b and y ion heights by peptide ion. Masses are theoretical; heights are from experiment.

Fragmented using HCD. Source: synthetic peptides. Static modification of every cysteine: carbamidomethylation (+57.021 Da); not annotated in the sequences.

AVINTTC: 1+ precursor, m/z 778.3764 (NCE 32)
171.113 : 650 "b(2)"
179.048 : 880 "y(1)"
280.096 : 1000 "y(2)"
284.197 : 360 "b(3)"
381.144 : 330 "y(3)"
398.240 : 130 "b(4)"
495.187 : 180 "y(4)"
499.287 : 120 "b(5)"

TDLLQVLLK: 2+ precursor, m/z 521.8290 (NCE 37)
147.113 : 320 "y(1)"
217.082 : 1000 "b(2)"
260.197 : 340 "y(2)"
330.166 : 310 "b(3)"
373.281 : 380 "y(3)"
443.250 : 40 "b(4)"
472.349 : 310 "y(4)"
571.309 : 20 "b(5)"
600.408 : 370 "y(5)"
670.377 : 20 "b(6)"
713.492 : 490 "y(6)"
826.576 : 260 "y(7)"
941.603 : 80 "y(8)"

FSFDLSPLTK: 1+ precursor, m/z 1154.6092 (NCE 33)
147.113 : 40 "y(1)"
235.108 : 120 "b(2)"
248.160 : 350 "y(2)"
361.245 : 50 "y(3)"
458.297 : 1000 "y(4)"
497.203 : 200 "b(4)"
545.329 : 270 "y(5)"
610.287 : 40 "b(5)"
658.413 : 120 "y(6)"
697.319 : 60 "b(6)"
773.440 : 50 "y(7)"
920.509 : 40 "y(8)"

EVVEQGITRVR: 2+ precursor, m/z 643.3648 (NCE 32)
175.119 : 710 "y(1)"
229.118 : 1000 "b(2)"
274.187 : 80 "y(2)"
328.187 : 210 "b(3)"
351.224 : 60 "y(6)^2+"
415.254 : 800 "y(7)^2+"
457.229 : 120 "b(4)"
479.775 : 180 "y(8)^2+"
529.309 : 610 "y(9)^2+"
531.336 : 80 "y(4)"
578.844 : 490 "y(10)^2+"
701.442 : 230 "y(6)"
829.500 : 190 "y(7)"
958.543 : 280 "y(8)"
1012.542 : 160 "b(9)"
1057.611 : 120 "y(9)"
1111.611 : 200 "b(10)"

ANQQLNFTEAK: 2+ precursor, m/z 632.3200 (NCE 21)
147.113 : 140 "y(1)"
186.087 : 320 "b(2)"
218.150 : 290 "y(2)"
314.146 : 400 "b(3)"
347.193 : 190 "y(3)"
442.204 : 280 "b(4)"
448.240 : 350 "y(4)"
475.751 : 10 "y(8)^2+"
539.780 : 1000 "y(9)^2+"
555.289 : 270 "b(5)"
595.309 : 290 "y(5)"
596.801 : 290 "y(10)^2+"
669.331 : 60 "b(6)"
709.352 : 750 "y(6)"
816.400 : 60 "b(7)"
822.436 : 650 "y(7)"
917.448 : 30 "b(8)"
950.494 : 480 "y(8)"
1046.490 : 40 "b(9)"
1078.553 : 180 "y(9)"
1117.527 : 30 "b(10)"

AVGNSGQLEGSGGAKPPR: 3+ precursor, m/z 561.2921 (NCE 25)
171.113 : 210 "b(2)"
228.134 : 30 "b(3)"
342.177 : 30 "b(4)"
369.224 : 40 "y(3)"
413.730 : 30 "y(9)^2+"
429.209 : 30 "b(5)"
478.251 : 50 "y(10)^2+"
534.793 : 100 "y(11)^2+"
598.823 : 40 "y(12)^2+"
627.333 : 230 "y(13)^2+"
670.849 : 220 "y(14)^2+"
727.871 : 90 "y(15)^2+"
756.382 : 1000 "y(16)^2+"
826.453 : 10 "y(9)"

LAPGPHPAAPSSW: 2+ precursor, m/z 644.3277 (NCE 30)
185.128 : 320 "b(2)"
205.097 : 780 "y(1)"
292.129 : 800 "y(2)"
379.161 : 40 "y(3)"
476.214 : 680 "y(4)"
547.251 : 140 "y(5)"
552.267 : 1000 "y(11)^2+"
573.314 : 120 "b(6)"
587.786 : 40 "y(12)^2+"
715.341 : 250 "y(7)"
741.404 : 70 "b(8)"
812.441 : 670 "b(9)"
949.453 : 60 "y(9)"
996.526 : 230 "b(11)"
1006.474 : 60 "y(10)"
1083.558 : 310 "b(12)"
1103.527 : 540 "y(11)"
1174.564 : 50 "y(12)"

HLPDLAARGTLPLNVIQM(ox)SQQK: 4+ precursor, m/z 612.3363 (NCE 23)
147.113 : 57 "y(1)"
251.150 : 132 "b(2)"
275.171 : 38 "y(2)"
383.182 : 76 "y(6)^2+"
414.903 : 76 "b(12)^3+"
439.724 : 170 "y(7)^2+"
452.598 : 19 "b(13)^3+"
489.258 : 57 "y(8)^2+"
490.262 : 113 "y(4)"
490.612 : 170 "b(14)^3+"
523.635 : 302 "b(15)^3+"
561.330 : 94 "b(16)^3+"
573.325 : 434 "b(11)^2+"
637.297 : 170 "y(5)"
653.028 : 94 "b(18)^3+"
678.393 : 302 "b(13)^2+"
735.415 : 1000 "b(14)^2+"
765.356 : 660 "y(6)"
784.949 : 660 "b(15)^2+"
841.491 : 94 "b(16)^2+"
878.440 : 302 "y(7)"
905.520 : 38 "b(17)^2+"
977.508 : 57 "y(8)"
1091.551 : 38 "y(9)"

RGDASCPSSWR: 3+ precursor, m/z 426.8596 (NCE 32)
175.119 : 190 "y(1)"
214.130 : 10 "b(2)"
244.117 : 30 "b(5)^2+"
316.661 : 180 "y(5)^2+"
329.157 : 370 "b(3)"
361.198 : 60 "y(2)"
400.194 : 380 "b(4)"
440.193 : 10 "y(7)^2+"
448.230 : 190 "y(3)"
487.226 : 460 "b(5)"
535.262 : 380 "y(4)"
632.315 : 1000 "y(5)"
647.257 : 150 "b(6)"
792.346 : 20 "y(6)"

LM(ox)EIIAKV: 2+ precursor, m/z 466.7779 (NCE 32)
118.086 : 210 "y(1)"
246.181 : 810 "y(2)"
261.127 : 720 "b(2)"
317.218 : 670 "y(3)"
390.169 : 1000 "b(3)"
410.236 : 140 "y(7)^2+"
430.302 : 410 "y(4)"
503.253 : 580 "b(4)"
543.386 : 270 "y(5)"
616.337 : 90 "b(5)"
672.429 : 660 "y(6)"
687.375 : 30 "b(6)"
819.464 : 480 "y(7)"

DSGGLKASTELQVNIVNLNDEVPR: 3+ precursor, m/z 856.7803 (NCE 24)
175.119 : 50 "y(1)"
186.124 : 20 "y(3)^2+"
203.066 : 30 "b(2)"
272.172 : 940 "y(2)"
317.109 : 40 "b(4)"
371.240 : 180 "y(3)"
430.193 : 90 "b(5)"
473.727 : 70 "b(10)^2+"
478.743 : 20 "y(8)^2+"
500.283 : 90 "y(4)"
528.278 : 60 "y(9)^2+"
530.269 : 270 "b(11)^2+"
558.288 : 40 "b(6)"
584.820 : 30 "y(10)^2+"
594.299 : 610 "b(12)^2+"
615.310 : 110 "y(5)"
629.325 : 70 "b(7)"
641.841 : 30 "y(11)^2+"
643.833 : 460 "b(13)^2+"
691.375 : 30 "y(12)^2+"
700.854 : 450 "b(14)^2+"
716.357 : 60 "b(8)"
729.353 : 480 "y(6)"
755.405 : 20 "y(13)^2+"
757.396 : 850 "b(15)^2+"
806.931 : 100 "b(16)^2+"
817.405 : 60 "b(9)"
842.437 : 280 "y(7)"
863.952 : 50 "b(17)^2+"
920.494 : 250 "b(18)^2+"
946.448 : 400 "b(10)"
956.480 : 920 "y(8)"
977.516 : 40 "b(19)^2+"
1006.026 : 20 "y(18)^2+"
1035.029 : 30 "b(20)^2+"
1055.548 : 1000 "y(9)"
1059.532 : 240 "b(11)"
1099.550 : 50 "b(21)^2+"
1149.085 : 60 "b(22)^2+"
1168.632 : 170 "y(10)"
1187.590 : 280 "b(12)"
1282.675 : 340 "y(11)"
1286.659 : 150 "b(13)"
1381.743 : 90 "y(12)"
1400.702 : 80 "b(14)"
1513.786 : 60 "b(15)"
1612.854 : 40 "b(16)"